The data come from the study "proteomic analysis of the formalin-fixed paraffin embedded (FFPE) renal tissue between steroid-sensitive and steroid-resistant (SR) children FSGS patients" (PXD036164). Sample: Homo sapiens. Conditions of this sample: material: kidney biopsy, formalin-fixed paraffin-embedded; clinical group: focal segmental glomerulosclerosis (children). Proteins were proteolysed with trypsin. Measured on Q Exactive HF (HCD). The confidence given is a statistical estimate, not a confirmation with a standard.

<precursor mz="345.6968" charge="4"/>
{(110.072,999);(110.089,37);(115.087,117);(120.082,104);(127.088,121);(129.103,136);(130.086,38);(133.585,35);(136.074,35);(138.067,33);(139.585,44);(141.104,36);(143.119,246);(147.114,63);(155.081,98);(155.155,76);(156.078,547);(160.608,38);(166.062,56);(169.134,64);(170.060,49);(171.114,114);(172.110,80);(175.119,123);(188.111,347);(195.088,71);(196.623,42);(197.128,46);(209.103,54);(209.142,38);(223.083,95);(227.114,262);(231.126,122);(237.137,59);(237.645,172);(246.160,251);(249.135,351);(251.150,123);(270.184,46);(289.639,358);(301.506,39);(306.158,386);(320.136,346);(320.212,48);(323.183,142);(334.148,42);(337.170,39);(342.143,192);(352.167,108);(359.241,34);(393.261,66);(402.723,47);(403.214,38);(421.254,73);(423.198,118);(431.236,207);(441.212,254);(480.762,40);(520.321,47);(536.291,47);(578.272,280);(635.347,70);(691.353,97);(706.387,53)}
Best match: KHGPVGLLHVDAH (confidence 0.99)
Mods: none; Monoisotopic mass: 1378.7470 Da; Mass error: +8.0 ppm; Intensity explained: 67%; Bond coverage: 11 of 12; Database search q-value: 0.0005; Protein match: Guanidino acid hydrolase, mitochondrial (AGMAT, Q9BSE5); Protein positions: 175-187; Species: Homo sapiens; Measured neutral mass: 1378.758 Da; Specificity: one end was not made by the enzyme; Order not fixed by the main ion series: K1-H2
Peaks accounted for: 110.072: imm H, 127.088: int(GP-CO), 133.585: b2++, 138.067: y1-H2O, 143.119: int(GL-CO), 155.081: int(GP), 156.078: y1, 169.134: int(PV-CO), 171.114: int(GL), 195.088: int(HG), 197.128: int(PV), 209.103: y2-H2O, 209.142: int(HV-CO), 227.114: y2, 231.126: y6+++, 237.137: int(HV), 249.135: b2-NH3, 251.150: b5-H2O++, 270.184: int(VGL), 289.639: y5++, 306.158: b3-NH3, 323.183: b3, 337.170: y6-H2O++, 342.143: y3, 402.723: y7++, 403.214: b4-NH3, 421.254: int(GLLH), 423.198: y4-H2O, 431.236: y8++, 441.212: y4, 480.762: y9++, 578.272: y5, 691.353: y6